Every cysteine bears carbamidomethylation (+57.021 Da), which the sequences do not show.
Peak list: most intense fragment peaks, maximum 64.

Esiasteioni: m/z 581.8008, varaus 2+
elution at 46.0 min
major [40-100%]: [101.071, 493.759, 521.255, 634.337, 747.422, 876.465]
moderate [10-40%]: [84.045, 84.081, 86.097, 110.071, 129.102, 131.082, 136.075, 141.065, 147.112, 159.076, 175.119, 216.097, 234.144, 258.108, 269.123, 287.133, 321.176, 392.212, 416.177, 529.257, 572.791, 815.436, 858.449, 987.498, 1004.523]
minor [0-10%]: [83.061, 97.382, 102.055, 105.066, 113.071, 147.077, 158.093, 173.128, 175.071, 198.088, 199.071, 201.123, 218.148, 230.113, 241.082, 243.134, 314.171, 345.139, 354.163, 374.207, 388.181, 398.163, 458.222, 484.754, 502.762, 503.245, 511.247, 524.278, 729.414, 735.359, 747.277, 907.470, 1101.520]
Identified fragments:
147.112	y1
234.144	y2
321.176	y3
392.212	y4
521.255	y5
634.337	y6
747.422	y7
876.465	y8
1004.523	y9
502.762	y9 2+
159.076	b2
287.133	b3
416.177	b4
529.257	b5
129.102	y1-H2O
374.207	y4-H2O
503.245	y5-H2O
729.414	y7-H2O
858.449	y8-H2O
987.498	y9-NH3
493.759	y9-H2O 2+
141.065	b2-H2O
269.123	b3-H2O
398.163	b4-H2O
511.247	b5-H2O
131.082	a2
388.181	a4
572.791	precursor-H2O 2+
147.077	SS-CO internal
175.071	SS internal
198.088	SQ-H2O internal
216.097	SQ internal
230.113	QE-CO internal
243.134	EL internal
258.108	QE internal
314.171	IEA internal
345.139	SQE internal
458.222	SQEL internal
84.045	immonium E-H2O
84.081	immonium K-NH3
86.097	immonium L/I
101.071	immonium Q
102.055	immonium E
Best match: ASQELIEASSK
How sure: 0.99
Calculated mass: 1161.5877 Da | Precursor error: -0.6 ppm | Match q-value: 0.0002

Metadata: The sample: organism: Loripes orbiculatus with symbionts (Candidatus Thiodiazotropha taylori, Shewanella sp.); material: gill tissue; setting: intertidal seagrass sediment. The proteins underwent trypsin digestion. Measured on Q Exactive HF (HCD).